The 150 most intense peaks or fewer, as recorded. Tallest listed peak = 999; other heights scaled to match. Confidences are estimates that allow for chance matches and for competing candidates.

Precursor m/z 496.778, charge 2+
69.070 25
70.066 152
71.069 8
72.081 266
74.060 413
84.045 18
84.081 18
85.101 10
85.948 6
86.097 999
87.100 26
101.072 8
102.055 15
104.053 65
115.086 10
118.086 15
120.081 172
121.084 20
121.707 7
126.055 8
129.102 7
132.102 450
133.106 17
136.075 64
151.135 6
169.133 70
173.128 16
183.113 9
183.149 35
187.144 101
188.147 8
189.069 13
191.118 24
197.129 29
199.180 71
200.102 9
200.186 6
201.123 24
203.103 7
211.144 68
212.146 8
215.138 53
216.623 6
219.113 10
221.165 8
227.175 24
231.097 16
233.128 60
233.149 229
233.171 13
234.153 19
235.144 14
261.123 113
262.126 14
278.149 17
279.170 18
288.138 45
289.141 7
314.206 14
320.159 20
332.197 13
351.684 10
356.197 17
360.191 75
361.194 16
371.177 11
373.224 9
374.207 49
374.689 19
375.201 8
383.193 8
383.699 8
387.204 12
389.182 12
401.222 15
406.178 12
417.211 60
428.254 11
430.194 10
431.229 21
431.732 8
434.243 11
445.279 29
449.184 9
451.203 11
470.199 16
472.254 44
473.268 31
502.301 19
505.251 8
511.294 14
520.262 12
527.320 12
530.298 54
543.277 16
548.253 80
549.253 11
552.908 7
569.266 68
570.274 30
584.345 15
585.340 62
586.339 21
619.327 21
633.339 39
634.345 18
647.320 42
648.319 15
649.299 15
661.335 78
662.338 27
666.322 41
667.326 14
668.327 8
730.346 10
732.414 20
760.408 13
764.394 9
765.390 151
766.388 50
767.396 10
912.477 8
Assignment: LPYVGMVTI, probability 99%
Mods: none | Chemical formula: C47H77N9O12S | Calculated mass: 991.5412 Da | Matched intensity: 70% | Cleavages seen: 6 of 8 | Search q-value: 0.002 | From protein: Signal peptidase complex catalytic subunit SEC11C (SEC11C, Q9BY50) | Residues: 158-166 | Taxon: Homo sapiens | Neutral mass: 991.541 Da | Stretches of unproven order: L1-P2, V4-G5
Fragment ions: 132.102: y1 | 233.149: y2 | 211.144: b2 | 374.207: b3 | 530.298: b5 | 661.335: b6 | 760.408: b7 | 215.138: y2-H2O | 314.206: y3-H2O | 764.394: y7-H2O | 356.197: b3-H2O | 183.149: a2 | 502.301: a5 | 633.339: a6 | 732.414: a7 | 173.128: internal-VT-CO | 183.113: internal-VT-H2O | 189.069: internal-GM | 201.123: internal-VT | 233.128: internal-PY-CO | 261.123: internal-PY | 288.138: internal-VGM | 320.159: internal-YVG | 360.191: internal-PYV | 387.204: internal-VGMV | 389.182: internal-GMVT | 417.211: internal-PYVG | 451.203: internal-YVGM | 548.253: internal-PYVGM | 647.320: internal-PYVGMV | 70.066: imm. P | 72.081: imm. V | 74.060: imm. T | 86.097: imm. L/I | 104.053: imm. M | 136.075: imm. Y | 71.069: imm. P iso1 | 87.100: imm. L/I iso1 | 133.106: y1 iso1 | 212.146: b2 iso1 | 234.153: y2 iso1 | 262.126: internal-PY iso1 | 289.141: internal-VGM iso1 | 361.194: internal-PYV iso1 | 549.253: internal-PYVGM iso1 | 634.345: a6 iso1 | 648.319: internal-PYVGMV iso1 | 662.338: b6 iso1

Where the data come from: The sample was prepared from Homo sapiens. The sample: material: kidney tumour tissue; clinical group: renal cell carcinoma; extract: HLA class I immunopeptides (W6/32 immunoprecipitation); fraction: 8. These peptides were analyzed without prior protease digestion. Instrument used: Q Exactive HF.